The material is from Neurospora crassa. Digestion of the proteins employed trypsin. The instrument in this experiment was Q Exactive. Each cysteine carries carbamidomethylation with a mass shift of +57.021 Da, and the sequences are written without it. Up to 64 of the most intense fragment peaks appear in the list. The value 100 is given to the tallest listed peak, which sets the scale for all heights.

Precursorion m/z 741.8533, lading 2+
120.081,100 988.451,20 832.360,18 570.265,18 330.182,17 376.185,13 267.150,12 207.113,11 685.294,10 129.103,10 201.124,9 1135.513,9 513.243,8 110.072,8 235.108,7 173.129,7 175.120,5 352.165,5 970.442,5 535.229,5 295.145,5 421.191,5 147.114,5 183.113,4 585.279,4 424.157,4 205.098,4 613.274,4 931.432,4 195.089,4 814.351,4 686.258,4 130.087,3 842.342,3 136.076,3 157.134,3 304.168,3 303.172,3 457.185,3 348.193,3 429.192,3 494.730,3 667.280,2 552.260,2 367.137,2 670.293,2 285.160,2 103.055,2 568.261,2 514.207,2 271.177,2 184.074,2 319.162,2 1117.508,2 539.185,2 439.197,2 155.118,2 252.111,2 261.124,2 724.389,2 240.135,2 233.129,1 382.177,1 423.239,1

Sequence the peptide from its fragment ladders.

From precursor m/z 741.8533 and charge 2+, the neutral mass comes to 1481.692 Da.

y ions in order from the C-terminus, measured from water plus a proton (19.018):
y1 147.114: +128.096 = K
y3 319.162: +172.048 = tentatively D + G, order unknown
y4 376.185: +57.023 = G
y5 513.243: +137.058 = H
y6 570.265: +57.022 = G
y7 685.294: +115.029 = D
y8 832.360: +147.066 = F
y9 931.432: +99.072 = V
y10 988.451: +57.019 = G
y11 1135.513: +147.062 = F
Gap between the last y ion and the whole peptide (MH+): 347.19 = an unread stretch

Starting from a proton (1.007), the b series reads from the N-terminus:
b2 201.124: +200.117 = tentatively L/I + S, or T + V, order unknown
b3 348.193: +147.069 = F

From these steps alone: [200.117 Da]FFGVFDGHG[172.048 Da]K.

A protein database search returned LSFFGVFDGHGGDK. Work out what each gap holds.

The gap of 200.117 is LS, calculated 200.116.
The gap of 172.048 is GD, calculated 172.048.
The whole peptide comes to 1481.694 Da, against 1481.692 measured.

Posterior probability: 0.99
Peak annotations:
110.072  imm. H
120.081  imm. F
129.103  y1-H2O
130.087  y1-NH3
147.114  y1
173.129  a2
183.113  b2-H2O
195.089  internal GH
201.124  b2
205.098  internal FG
207.113  internal SF-CO
235.108  internal SF
252.111  internal GHG
267.150  internal FF-CO
295.145  internal FF
304.168  internal FGV
319.162  y3
330.182  b3-H2O
348.193  b3
352.165  internal FFG
367.137  internal DGHG
376.185  y4
382.177  internal SFF
439.197  internal SFFG
457.185  internal FDGH
494.730  y10^2+
513.243  y5
552.260  y6-H2O
568.261  y11^2+
570.265  y6
667.280  y7-H2O
685.294  y7
814.351  y8-H2O
832.360  y8
931.432  y9
970.442  y10-H2O
988.451  y10
1117.508  y11-H2O
1135.513  y11